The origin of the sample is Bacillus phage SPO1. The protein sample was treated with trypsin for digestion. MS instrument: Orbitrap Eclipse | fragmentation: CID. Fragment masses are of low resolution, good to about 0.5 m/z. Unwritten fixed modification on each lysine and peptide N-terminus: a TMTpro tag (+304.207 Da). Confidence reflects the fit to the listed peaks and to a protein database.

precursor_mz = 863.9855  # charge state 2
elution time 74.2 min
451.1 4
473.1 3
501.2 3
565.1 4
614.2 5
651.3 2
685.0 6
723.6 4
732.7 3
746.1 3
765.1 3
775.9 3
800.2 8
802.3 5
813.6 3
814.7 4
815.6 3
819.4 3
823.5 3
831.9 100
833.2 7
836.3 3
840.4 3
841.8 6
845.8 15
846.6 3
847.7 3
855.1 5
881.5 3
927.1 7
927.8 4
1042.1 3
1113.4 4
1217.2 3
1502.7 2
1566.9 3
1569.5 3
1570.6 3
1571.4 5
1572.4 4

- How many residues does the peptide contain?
  12 residues.

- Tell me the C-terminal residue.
  Residue: lysine (K).

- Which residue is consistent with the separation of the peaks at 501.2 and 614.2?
  The gap comes to 113.0. The residue that fits is leucine or isoleucine (L/I), residue mass 113.1.

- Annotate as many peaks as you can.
  451.1 y1 | 565.1 y3 | 840.4 y6 | 1113.4 y9 | 501.2 b2 | 614.2 b3 | 800.2 b5 | 473.1 a2

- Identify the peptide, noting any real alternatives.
  PVIADSGAM[Oxidation]GGK
Assignment confidence: 0.99

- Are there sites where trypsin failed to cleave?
  It has none.

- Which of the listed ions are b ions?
  b2, b3 and b5.

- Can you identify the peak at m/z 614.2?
  The peak at m/z 614.2 is assigned to b3, which represents the first 3 residues (PVI), charge 1+.

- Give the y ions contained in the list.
  y1, y3, y6 and y9.